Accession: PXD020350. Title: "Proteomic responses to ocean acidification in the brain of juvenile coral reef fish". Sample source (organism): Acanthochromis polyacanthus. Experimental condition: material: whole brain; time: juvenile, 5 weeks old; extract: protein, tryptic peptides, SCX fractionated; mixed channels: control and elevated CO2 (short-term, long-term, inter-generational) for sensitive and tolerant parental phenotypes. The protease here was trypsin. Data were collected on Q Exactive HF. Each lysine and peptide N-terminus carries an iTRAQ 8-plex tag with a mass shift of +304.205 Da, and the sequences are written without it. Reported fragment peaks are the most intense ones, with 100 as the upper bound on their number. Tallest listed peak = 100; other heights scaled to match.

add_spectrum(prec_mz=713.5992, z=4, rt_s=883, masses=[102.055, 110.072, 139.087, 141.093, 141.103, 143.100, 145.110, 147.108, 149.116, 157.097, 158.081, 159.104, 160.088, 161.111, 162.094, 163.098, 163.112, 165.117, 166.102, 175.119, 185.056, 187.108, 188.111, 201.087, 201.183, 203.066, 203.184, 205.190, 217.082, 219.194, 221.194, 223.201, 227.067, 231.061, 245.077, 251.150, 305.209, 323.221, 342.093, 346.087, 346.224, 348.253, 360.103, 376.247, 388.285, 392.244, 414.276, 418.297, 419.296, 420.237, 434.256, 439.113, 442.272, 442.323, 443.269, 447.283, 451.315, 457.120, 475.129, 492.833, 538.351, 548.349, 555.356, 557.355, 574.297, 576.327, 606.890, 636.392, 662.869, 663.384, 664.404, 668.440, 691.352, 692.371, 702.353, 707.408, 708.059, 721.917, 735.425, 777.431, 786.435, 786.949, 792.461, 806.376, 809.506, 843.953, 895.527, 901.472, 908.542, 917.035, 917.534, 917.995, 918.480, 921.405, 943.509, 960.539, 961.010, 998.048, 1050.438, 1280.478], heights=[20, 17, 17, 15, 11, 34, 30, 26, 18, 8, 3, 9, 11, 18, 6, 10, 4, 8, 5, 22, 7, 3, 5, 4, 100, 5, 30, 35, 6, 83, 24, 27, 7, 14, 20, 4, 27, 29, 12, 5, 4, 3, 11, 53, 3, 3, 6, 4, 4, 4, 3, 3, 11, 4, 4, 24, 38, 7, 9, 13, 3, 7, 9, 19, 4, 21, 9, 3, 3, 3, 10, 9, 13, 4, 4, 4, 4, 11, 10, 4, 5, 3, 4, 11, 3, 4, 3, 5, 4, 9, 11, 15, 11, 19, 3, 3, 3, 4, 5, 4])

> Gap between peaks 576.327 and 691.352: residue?
A difference of 115.025 is observed; it matches aspartate (D), residue mass 115.027.

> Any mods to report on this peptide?
None to report.

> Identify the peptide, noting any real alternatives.
AAEDDDEDDEDDVETKK 99%

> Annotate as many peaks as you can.
ion	m/z
Imm-E	102.055
intact tag	305.209
int EDD-H2O	342.093
int DDD	346.087
a1	348.253
int EDD	360.103
b1	376.247
a2	419.296
y6+++	443.269
b2	447.283
y1	451.315
int EDDD	475.129
y3++	492.833
y4-H2O++	548.349
y4++	557.355
b3	576.327
y5++	606.890
y6++	664.404
b4	691.352
y7++	721.917
y8-H2O++	777.431
y8++	786.435
b5	806.376
y9++	843.953
y10++	901.472
b6	921.405
b7	1050.438

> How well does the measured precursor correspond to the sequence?
We calculate m/z 713.5987, so the error is +0.6 ppm.

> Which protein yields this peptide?
Prothymosin alpha b (A0A3Q1GAE9), residues 86 to 102.